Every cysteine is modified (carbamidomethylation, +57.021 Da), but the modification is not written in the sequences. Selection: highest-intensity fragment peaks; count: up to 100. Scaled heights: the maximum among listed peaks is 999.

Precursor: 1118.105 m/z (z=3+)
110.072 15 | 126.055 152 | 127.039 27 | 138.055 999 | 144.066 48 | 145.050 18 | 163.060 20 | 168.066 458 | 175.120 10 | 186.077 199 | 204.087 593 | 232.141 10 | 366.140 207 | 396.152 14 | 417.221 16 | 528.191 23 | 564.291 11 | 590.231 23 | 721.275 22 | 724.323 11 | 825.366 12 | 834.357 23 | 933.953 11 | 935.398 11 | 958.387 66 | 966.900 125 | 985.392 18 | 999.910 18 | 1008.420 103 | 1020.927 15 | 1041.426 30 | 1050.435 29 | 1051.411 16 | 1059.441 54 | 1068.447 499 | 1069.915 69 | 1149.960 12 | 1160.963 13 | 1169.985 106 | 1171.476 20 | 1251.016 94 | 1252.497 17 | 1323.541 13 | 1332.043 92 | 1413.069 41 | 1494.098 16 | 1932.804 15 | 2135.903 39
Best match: HEEGHMLN(+1419.50)CTCFGQGR
Confidence: 90%
Molecular formula: C131H206N30O66S3
Calculated monoisotopic mass: 3351.2848 Da
Species: Homo sapiens
Fragment annotation:
imm. H 110.072
oxonium HexNAc fragment 138.055
oxonium HexNAc fragment 144.066
oxonium HexNAc-2H2O 168.066
y1 175.120
oxonium HexNAc-H2O 186.077
oxonium HexNAc 204.087
y2 232.141
oxonium HexHexNAc 366.140
b3 396.152
y4 417.221
oxonium Hex2HexNAc 528.191
y5 564.291
b5 590.231
b6 721.275
y6 724.323
y7 825.366
b7 834.357
Y0(2+) 966.900
y8 985.392
Y1(2+) 1068.447
Y2(2+) 1169.985
Y3(2+) 1251.016
Y4(2+) 1332.043
Y5(2+) 1413.069
Y0 1932.804

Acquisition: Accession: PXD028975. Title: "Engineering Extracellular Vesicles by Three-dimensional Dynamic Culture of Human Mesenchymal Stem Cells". Material from Homo sapiens was analysed. Recorded for this sample: strain: primary bone marrow mesenchymal stem cells; material: extracellular vesicles from conditioned medium; treatment: 3D dynamic aggregate culture; medium: alpha-MEM with 10% EV-depleted fetal bovine serum; extract: PEG precipitation, S-trap digest, high pH reversed-phase fractionation. The proteins were cleaved with trypsin. Spectra from Q Exactive HF.